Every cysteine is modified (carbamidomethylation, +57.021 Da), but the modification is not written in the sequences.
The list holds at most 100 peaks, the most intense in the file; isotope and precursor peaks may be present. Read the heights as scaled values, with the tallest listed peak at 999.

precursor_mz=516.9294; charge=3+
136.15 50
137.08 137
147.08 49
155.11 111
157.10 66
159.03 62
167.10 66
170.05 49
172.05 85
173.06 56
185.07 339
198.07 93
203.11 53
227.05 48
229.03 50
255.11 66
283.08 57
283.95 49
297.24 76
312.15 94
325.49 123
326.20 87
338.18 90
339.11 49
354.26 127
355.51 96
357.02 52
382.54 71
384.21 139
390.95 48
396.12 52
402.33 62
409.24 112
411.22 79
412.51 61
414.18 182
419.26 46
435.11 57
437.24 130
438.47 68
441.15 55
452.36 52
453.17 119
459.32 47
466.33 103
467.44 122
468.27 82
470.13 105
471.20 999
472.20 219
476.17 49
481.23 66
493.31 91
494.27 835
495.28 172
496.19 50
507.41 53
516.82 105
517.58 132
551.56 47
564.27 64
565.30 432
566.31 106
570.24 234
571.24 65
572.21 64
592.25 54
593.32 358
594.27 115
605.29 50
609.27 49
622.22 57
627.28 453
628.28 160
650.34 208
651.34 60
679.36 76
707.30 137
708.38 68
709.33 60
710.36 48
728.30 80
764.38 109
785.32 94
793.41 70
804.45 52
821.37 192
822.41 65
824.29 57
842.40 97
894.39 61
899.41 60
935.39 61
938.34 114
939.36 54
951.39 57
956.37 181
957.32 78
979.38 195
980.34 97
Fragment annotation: y1-H2O at 167.10, y1 at 185.07, y2-NH3 at 283.08, b4 at 338.18, b9++ at 354.26, y4-H2O at 396.12, a5 at 409.24, b11++ at 411.22, y4 at 414.18, b5-H2O at 419.26, b5 at 437.24, y5 at 471.20, y5 13C at 472.20, b6 at 494.27, b6 13C at 495.28, a7 at 565.30, y6 at 570.24, y6 13C at 571.24, b7 at 593.32, b7 13C at 594.27, y7-H2O at 609.27, y7 at 627.28, y7 13C at 628.28, b8 at 650.34, b8 13C at 651.34, b9 at 707.30, b9 13C at 708.38, y8 at 728.30, b10 at 764.38, y9 at 785.32, b11 at 821.37, b11 13C at 822.41, y10 at 842.40, y11 at 899.41, y12 at 956.37, y12 13C at 957.32, b13 at 979.38, b13 13C at 980.34
Peptide matches:
- R[Label:13C(6)15N(4)]GGGVGVGGGGTGVGGGDR[Label:13C(6)15N(4)]: 99%
PTMs: a heavy SILAC label on R1 and a heavy SILAC label on R19; Molecular formula: C47[13C]12H101N17[15N]8O23; Monoisotopic mass: 1547.7668 Da; Mass error: -0.2 ppm; Explained intensity: 61%; Cleavages seen: 13 of 18; Species: Homo sapiens

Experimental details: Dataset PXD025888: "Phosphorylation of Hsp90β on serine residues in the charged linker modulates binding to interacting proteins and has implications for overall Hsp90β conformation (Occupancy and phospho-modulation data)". In terms of species, the sample is from Homo sapiens. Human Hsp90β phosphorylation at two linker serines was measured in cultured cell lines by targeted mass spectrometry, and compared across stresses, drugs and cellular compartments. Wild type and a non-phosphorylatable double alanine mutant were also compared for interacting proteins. Spectra were acquired on Orbitrap Fusion. Fragments were measured at unit resolution, so match them within 0.5 m/z.